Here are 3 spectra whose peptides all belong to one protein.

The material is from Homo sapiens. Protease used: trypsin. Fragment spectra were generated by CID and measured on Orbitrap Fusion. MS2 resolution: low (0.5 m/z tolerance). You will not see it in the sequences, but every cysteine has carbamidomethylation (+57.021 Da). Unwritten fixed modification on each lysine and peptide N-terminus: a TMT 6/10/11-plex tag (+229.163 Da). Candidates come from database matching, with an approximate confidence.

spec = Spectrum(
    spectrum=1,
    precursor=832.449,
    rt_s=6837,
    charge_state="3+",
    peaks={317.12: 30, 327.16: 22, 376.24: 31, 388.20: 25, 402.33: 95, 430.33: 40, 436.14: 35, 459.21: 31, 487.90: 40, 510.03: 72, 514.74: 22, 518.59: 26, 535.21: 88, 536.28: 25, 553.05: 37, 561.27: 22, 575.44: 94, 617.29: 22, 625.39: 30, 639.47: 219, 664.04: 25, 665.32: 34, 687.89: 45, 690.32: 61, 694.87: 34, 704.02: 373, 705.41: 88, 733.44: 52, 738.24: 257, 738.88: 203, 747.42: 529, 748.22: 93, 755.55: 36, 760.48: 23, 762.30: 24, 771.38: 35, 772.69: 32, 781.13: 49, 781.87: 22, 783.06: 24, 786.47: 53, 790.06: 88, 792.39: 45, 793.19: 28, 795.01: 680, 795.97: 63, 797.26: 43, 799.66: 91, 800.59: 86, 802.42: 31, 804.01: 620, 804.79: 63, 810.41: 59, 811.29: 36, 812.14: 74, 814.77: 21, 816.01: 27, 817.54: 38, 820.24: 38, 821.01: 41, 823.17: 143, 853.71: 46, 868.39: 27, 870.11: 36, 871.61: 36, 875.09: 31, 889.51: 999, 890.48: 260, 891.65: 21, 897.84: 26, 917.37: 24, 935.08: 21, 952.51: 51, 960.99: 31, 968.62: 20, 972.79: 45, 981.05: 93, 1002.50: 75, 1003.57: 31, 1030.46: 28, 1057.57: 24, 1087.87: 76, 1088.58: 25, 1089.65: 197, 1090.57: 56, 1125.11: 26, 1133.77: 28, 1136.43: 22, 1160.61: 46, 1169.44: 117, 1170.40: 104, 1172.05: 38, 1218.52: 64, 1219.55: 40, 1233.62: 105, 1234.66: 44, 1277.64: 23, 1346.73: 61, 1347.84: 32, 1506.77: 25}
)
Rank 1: SKENTMQESLPSGIVNFR
Confidence in the match: almost certain, 99%
Explained peaks: 317.12 [b1] | 402.33 [b3++] | 436.14 [y3] | 535.21 [y4] | 575.44 [b6++] | 639.47 [b7++] | 704.02 [b8++] | 705.41 [y6] | 747.42 [b9++] | 786.47 [b3-NH3] | 790.06 [y14++] | 792.39 [y7] | 795.01 [b10-H2O++] | 804.01 [b10++] | 889.51 [y8] | 890.48 [y8 isotope] | 981.05 [b14++] | 1002.50 [y9] | 1003.57 [y9 isotope] | 1089.65 [y10] | 1090.57 [y10 isotope] | 1277.64 [b7] | 1346.73 [y12] | 1347.84 [y12 isotope]

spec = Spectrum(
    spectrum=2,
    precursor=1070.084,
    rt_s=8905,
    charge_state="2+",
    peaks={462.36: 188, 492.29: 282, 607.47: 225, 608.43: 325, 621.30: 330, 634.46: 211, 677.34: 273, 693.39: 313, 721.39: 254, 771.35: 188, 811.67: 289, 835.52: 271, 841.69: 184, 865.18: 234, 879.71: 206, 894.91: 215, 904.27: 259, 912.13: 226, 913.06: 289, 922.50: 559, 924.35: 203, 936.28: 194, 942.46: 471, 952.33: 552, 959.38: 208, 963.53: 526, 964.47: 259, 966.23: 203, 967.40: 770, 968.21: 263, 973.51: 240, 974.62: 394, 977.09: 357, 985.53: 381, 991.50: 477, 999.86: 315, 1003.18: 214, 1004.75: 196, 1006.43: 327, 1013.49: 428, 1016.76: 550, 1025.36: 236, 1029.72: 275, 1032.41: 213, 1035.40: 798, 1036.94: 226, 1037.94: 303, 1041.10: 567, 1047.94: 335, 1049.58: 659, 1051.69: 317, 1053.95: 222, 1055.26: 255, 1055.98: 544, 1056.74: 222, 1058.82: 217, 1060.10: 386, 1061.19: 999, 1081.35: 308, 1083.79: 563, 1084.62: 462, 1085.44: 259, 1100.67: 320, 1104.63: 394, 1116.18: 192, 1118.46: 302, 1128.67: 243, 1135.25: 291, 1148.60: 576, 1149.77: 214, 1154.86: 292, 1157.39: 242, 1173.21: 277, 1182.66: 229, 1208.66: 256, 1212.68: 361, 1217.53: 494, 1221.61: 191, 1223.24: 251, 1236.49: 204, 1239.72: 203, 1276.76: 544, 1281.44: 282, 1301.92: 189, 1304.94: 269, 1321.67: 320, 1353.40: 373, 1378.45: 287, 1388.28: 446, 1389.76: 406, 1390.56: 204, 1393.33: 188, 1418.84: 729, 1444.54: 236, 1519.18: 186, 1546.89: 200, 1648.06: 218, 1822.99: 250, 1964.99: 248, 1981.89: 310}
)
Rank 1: SGSFINSLLQLEELGFR
Confidence in the match: almost certain, 99%
Explained peaks: 492.29 [y4] | 608.43 [b4] | 621.30 [y5] | 693.39 [a5] | 721.39 [b5] | 835.52 [b6] | 912.13 [y16++] | 922.50 [b7] | 973.51 [y8-H2O] | 991.50 [y8] | 1061.19 [precursor-H2O++] | 1104.63 [y9] | 1148.60 [b9] | 1149.77 [b9 isotope] | 1217.53 [y10] | 1276.76 [b10] | 1389.76 [b11] | 1418.84 [y12] | 1822.99 [y16] | 1964.99 [b16]

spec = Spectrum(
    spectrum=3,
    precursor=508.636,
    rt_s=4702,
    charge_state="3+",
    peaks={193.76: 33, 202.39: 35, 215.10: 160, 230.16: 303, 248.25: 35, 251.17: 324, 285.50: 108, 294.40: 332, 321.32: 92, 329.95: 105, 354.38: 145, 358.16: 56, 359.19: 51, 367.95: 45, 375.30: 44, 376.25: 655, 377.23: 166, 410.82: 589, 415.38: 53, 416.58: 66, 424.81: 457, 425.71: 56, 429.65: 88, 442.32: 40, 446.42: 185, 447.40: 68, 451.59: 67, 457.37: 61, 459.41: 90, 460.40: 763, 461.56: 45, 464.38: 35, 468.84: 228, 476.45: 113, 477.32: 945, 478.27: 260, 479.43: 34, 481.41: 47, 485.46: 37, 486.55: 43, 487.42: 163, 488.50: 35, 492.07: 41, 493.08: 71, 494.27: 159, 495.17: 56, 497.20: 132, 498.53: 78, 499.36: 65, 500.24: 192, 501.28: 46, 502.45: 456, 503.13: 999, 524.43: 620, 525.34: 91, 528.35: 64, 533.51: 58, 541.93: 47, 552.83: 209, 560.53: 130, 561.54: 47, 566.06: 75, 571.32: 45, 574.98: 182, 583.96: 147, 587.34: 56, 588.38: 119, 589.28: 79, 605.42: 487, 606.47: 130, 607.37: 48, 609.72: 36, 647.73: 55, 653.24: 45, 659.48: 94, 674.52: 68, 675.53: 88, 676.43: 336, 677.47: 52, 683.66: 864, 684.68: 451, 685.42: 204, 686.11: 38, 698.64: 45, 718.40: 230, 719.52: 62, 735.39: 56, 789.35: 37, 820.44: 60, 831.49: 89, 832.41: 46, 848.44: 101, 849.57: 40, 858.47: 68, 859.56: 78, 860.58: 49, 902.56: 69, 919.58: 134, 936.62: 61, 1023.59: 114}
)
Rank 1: RDSFLAQTK
Confidence in the match: almost certain, 99%
Explained peaks: 251.17 [b2++] | 329.95 [y4-H2O++] | 376.25 [y1] | 377.23 [y1 isotope] | 424.81 [b5++] | 459.41 [y2-H2O] | 460.40 [b6++] | 468.84 [y6++] | 477.32 [y2] | 478.27 [y2 isotope] | 524.43 [b7++] | 571.32 [b3-NH3] | 574.98 [b8++] | 587.34 [y3-H2O] | 588.38 [b3 or y3-NH3] | 605.42 [y3] | 606.47 [y3 isotope] | 676.43 [y4] | 677.47 [y4 isotope] | 735.39 [b4] | 848.44 [b5] | 849.57 [b5 isotope] | 919.58 [b6] | 936.62 [y6] | 1023.59 [y7]

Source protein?
Telomere-associated protein RIF1 (RIF1, Q5UIP0).